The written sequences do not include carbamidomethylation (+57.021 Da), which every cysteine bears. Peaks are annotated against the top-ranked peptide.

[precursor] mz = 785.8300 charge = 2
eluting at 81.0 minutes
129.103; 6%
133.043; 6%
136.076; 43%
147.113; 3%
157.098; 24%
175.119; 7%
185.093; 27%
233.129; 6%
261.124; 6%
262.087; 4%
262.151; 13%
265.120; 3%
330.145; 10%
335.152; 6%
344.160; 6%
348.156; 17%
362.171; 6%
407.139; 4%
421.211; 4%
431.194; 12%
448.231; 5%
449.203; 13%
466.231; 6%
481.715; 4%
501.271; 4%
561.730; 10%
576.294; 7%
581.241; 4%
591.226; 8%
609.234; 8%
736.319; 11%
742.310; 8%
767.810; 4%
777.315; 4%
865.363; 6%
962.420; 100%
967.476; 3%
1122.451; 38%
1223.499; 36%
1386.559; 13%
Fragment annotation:
* 133.043 = immonium C(cam)
* 136.076 = immonium Y
* 157.098 = a2
* 175.119 = y1
* 185.093 = b2
* 233.129 = internal PY-28
* 261.124 = internal PY
* 262.087 = internal TC
* 265.120 = internal YT
* 330.145 = b3-18
* 335.152 = y2
* 344.160 = internal PYT-18
* 348.156 = b3
* 362.171 = internal PYT
* 421.211 = a4
* 431.194 = b4-18
* 448.231 = y3
* 449.203 = b4
* 481.715 = y8^2
* 561.730 = y9^2
* 576.294 = y5
* 581.241 = a5
* 591.226 = b5-18
* 609.234 = b5
* 736.319 = y6
* 742.310 = y12^2
* 777.315 = prec-17^2
* 865.363 = y7
* 962.420 = y8
* 1122.451 = y9
* 1223.499 = y10
* 1386.559 = y11
Sequence: SPYTCPECGAICR (99%)
Modifications: only the fixed ones
Chemical formula: C63H99N19O22S3
Monoisotopic mass: 1569.6374 Da
Precursor error: +5.1 ppm
Explained intensity: 91%
Bond coverage: 11 of 12
Species: Homo sapiens

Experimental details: Material from Homo sapiens was analysed. Sample conditions: material: cell line. Digestion enzyme: trypsin. Fragmentation by HCD.